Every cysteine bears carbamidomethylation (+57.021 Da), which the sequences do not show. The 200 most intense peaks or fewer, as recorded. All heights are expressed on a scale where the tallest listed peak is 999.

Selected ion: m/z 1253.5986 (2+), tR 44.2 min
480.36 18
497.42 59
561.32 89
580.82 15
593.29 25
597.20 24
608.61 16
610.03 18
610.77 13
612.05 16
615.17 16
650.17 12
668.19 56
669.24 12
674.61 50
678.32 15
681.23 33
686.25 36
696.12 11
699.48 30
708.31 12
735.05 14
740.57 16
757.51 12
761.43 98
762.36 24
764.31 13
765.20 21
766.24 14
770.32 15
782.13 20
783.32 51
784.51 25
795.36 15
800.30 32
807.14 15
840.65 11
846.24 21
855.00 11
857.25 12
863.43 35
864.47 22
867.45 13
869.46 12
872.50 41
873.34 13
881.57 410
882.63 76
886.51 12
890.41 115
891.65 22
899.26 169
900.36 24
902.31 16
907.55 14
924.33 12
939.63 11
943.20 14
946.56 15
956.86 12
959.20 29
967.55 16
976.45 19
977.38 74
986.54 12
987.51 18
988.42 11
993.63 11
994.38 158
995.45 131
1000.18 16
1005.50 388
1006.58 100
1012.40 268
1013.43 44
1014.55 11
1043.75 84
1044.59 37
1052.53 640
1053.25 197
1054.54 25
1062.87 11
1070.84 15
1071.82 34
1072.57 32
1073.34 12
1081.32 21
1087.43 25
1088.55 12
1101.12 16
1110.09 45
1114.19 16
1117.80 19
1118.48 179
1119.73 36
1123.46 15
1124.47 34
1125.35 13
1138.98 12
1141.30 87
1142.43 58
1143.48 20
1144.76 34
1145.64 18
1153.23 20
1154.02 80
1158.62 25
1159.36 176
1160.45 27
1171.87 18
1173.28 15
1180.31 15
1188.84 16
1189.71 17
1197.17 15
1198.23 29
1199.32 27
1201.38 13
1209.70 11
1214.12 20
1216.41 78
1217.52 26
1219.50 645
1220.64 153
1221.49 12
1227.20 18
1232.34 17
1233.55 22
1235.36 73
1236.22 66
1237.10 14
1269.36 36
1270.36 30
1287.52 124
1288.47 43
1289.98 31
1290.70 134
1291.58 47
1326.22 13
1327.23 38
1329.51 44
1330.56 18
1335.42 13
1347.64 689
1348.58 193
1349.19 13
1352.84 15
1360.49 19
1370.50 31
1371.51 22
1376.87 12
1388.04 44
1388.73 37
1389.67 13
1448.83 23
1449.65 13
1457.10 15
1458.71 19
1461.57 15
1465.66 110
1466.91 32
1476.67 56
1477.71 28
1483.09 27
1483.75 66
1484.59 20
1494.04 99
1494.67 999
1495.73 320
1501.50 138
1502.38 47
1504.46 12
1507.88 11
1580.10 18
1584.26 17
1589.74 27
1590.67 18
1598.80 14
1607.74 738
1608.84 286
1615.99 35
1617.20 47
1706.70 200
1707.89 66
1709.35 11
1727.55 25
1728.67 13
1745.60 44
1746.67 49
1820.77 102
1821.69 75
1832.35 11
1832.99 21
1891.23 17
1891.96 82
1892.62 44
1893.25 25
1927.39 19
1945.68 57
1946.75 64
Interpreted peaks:
y5	561.32
y7 +SL	761.43
y8 +E	890.41
y9 +D	1005.50
y10 +I	1118.48
y11 +T	1219.50
y12 +A	1290.70
y13 +G	1347.64
y14 +F	1494.67
y15 +I	1607.74
y16 +V	1706.70
y17 +N	1820.77
y18 +A	1891.96
y20++ +PD	1052.53
y22++ +SD	1154.02
b7	686.25
b8 +N	800.30
b9 +V	899.26
b10 +I	1012.40
b11 +F	1159.36
b12 +G	1216.41
b13 +A	1287.52
b15 +TI	1501.50
y13-H2O	1329.51
y14-H2O	1476.67
y15-H2O	1589.74
b6-H2O	597.20
b7-H2O	668.19
b8-NH3	783.32
b10-H2O	994.38
b11-H2O	1141.30
b14-H2O	1370.50
b7-H2O isotope	669.24
y7 isotope	762.36
b8-NH3 isotope	784.51
b9 isotope	900.36
y9 isotope	1006.58
b10 isotope	1013.43
b11 isotope	1160.45
b12 isotope	1217.52
y11 isotope	1220.64
b13 isotope	1288.47
y12 isotope	1291.58
y13 isotope	1348.58
y14 isotope	1495.73
b15 isotope	1502.38
y15-H2O isotope	1590.67
y15 isotope	1608.84
y16 isotope	1707.89
y17 isotope	1821.69
Candidate: EASDPDANVIFGATIDESLGDEIK
Confidence in the match: 99%
Alternative assignments: none in contention
Precursor mass error: +2.7 ppm
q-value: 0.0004
Protein: Cell division protein FtsZ (ftsZ, A0A1F2PHG6)
Position in protein: 284-307
Species: Acetobacterium wieringae
Order taken from the database: E1-A2, S3-D4, P5-D6, S18-L19, G20-K24

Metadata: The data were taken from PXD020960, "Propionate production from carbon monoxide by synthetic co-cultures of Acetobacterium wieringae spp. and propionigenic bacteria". Organisms in this study: Acetobacterium wieringae and Anaerotignum neopropionicum DSM 3847. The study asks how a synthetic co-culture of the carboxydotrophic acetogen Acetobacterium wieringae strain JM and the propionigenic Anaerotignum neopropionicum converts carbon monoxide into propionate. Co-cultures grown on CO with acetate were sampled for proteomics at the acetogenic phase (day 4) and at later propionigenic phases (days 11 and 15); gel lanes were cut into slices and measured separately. Recorded for this sample: strain: Acetobacterium wieringae strain JM + Anaerotignum neopropionicum DSM 3847; material: cell pellet; treatment: carbon monoxide with 20 mM acetate; medium: basal medium with 1 mM formate, 0.1 g/L yeast extract, 20 mM acetate, CO/N2/CO2 (50:30:20) headspace; time: day 4; extract: SDS lysate, in-gel trypsin digest; fraction: gel slice 2. Digest: trypsin. The measurements used LTQ Orbitrap as the mass spectrometer and CID for fragmentation. MS2 resolution: low (0.5 m/z tolerance).